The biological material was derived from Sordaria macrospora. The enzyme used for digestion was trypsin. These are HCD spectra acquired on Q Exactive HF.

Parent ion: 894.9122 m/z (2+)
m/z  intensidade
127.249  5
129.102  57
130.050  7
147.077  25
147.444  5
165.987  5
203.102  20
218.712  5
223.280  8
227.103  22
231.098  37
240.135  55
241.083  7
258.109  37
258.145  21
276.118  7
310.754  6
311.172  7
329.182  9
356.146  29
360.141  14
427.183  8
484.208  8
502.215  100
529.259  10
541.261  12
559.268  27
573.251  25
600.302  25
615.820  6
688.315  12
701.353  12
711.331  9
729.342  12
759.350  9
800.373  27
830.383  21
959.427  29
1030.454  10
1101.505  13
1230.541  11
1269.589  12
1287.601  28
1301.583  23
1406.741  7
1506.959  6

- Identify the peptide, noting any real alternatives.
  - TEEKAEAAEEKAPEEQ - high, 99%

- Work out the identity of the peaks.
  130.050: y1-NH3 | 147.077: y1 | 203.102: a2 | 227.103: int(PE) | 231.098: b2 | 240.135: int(EK-H2O) | 258.109: y2-H2O | 258.145: int(EK) | 276.118: y2 | 311.172: int(EKA-H2O) | 329.182: int(EKA) | 356.146: int(PEE) | 360.141: b3 | 427.183: int(APEE) | 484.208: y4-H2O | 502.215: y4 | 541.261: b5-H2O | 559.268: b5 | 573.251: y5 | 688.315: b6 | 701.353: y6 | 759.350: b7 | 830.383: b8 | 959.427: b9 | 1030.454: y9 | 1101.505: y10 | 1230.541: y11 | 1269.589: b12-H2O | 1287.601: b12 | 1301.583: y12

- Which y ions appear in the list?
  y1, y2, y4, y5, y6, y9, y10, y11 and y12.

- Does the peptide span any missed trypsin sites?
  Cleavage was missed after K4 and K11, for a total of 2.